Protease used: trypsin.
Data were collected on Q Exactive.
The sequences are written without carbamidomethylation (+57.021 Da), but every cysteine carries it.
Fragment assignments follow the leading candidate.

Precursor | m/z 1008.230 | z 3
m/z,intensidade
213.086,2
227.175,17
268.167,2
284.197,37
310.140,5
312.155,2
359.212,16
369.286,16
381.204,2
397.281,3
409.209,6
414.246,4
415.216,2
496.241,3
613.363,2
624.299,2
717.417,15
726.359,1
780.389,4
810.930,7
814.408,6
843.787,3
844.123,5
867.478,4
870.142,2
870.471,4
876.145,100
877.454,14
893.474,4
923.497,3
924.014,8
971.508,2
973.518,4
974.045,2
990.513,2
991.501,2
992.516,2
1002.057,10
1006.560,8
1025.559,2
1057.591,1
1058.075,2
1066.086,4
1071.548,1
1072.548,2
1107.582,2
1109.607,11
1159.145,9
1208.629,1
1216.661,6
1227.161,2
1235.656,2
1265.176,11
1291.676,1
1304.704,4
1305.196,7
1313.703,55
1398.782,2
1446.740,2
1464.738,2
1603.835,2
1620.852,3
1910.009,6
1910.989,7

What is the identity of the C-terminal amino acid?
R, arginine.

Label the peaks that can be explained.
y25(2+)	1313.703
b3	284.197
b2	227.175
y6(2+)	359.212
a4	369.286
y6	717.417
y21(2+)	1109.607
y24(2+)	1265.176
y19(2+)	1002.057
y22(2+)	1159.145
y17(2+)	924.014
y25-H2O(2+) isotope	1305.196
y15(2+)	810.930
y23(2+)	1216.661
internal PPDV	409.209
internal PPD	310.140
y16(2+)	867.478
y4	414.246
y25-H2O(2+)	1304.704
y20(2+)	1066.086
b4	397.281
y15	1620.852
internal PPDVS	496.241
y15-NH3	1603.835
internal PPDVSQ	624.299
y9	990.513
internal PD	213.086
internal GIP	268.167
internal PDV	312.155
y10-NH3	1072.548

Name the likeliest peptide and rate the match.
1. LLGIPPDVSQGVLLPVAYTVGTDFRPAAR (99%)

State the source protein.
Oxidoreductase (FRAAL6601, Q0RBG2), residues 175 to 203.

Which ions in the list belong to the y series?
y4, y6, y9, y15, y16, y17, y19, y20, y21, y22, y23, y24 and y25.